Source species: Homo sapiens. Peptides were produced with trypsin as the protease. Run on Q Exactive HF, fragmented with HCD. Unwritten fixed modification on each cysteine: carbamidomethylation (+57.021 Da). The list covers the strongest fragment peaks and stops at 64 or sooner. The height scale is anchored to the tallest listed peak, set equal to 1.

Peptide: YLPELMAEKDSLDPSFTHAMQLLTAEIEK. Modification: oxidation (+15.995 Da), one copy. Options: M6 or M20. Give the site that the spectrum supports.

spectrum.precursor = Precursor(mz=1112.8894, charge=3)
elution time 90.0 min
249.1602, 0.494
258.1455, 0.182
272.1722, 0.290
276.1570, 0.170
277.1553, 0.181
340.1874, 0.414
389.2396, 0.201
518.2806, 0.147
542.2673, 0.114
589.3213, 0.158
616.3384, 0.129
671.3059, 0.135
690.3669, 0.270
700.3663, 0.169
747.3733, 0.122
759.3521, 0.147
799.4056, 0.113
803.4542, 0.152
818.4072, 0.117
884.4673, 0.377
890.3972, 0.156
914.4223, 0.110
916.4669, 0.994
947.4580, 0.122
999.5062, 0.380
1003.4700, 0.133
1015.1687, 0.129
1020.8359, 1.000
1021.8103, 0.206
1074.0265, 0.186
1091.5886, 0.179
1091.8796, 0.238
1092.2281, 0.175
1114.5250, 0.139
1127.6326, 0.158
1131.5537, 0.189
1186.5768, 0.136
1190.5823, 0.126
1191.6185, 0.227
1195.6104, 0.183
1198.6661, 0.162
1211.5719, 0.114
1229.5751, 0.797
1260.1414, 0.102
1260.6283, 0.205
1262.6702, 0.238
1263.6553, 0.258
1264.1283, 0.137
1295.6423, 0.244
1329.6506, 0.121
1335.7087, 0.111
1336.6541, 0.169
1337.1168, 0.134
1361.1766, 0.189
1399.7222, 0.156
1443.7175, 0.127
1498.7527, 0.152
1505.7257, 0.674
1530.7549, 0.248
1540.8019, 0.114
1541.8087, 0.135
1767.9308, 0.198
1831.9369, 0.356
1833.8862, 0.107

The fragment evidence, y16(2+) at 916.4669, b13 at 1505.7257 and y16 at 1831.9369, agrees with M20 but not with M6. The site of modification is M20; the peptide is YLPELMAEKDSLDPSFTHAM[Oxidation]QLLTAEIEK.

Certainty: 0.99
Labelled peaks: y2 (276.1570); y3 (389.2396); y4 (518.2806); y5 (589.3213); y6 (690.3669); y7 (803.4542); y10 (1191.6185); y11 (1262.6702); y12 (1399.7222); y12(2+) (700.3663); y16 (1831.9369); y16(2+) (916.4669); y19(2+) (1074.0265); y20(2+) (1131.5537); y21(2+) (1195.6104); y22(2+) (1260.1414); y23(2+) (1295.6423); y24(2+) (1361.1766); y27(2+) (1530.7549); y27(3+) (1020.8359); b2 (277.1553); b5 (616.3384); b6 (747.3733); b7 (818.4072); b8 (947.4580); b10 (1190.5823); b13 (1505.7257); y2-18 (258.1455); y10-64 (1127.6326); y11-64 (1198.6661); y16-64 (1767.9308); y16-64(2+) (884.4673); y21-18(2+) (1186.5768); y27-64(2+) (1498.7527); a2 (249.1602); LPE internal (340.1874); PELMA internal (542.2673); PELMAE internal (671.3059)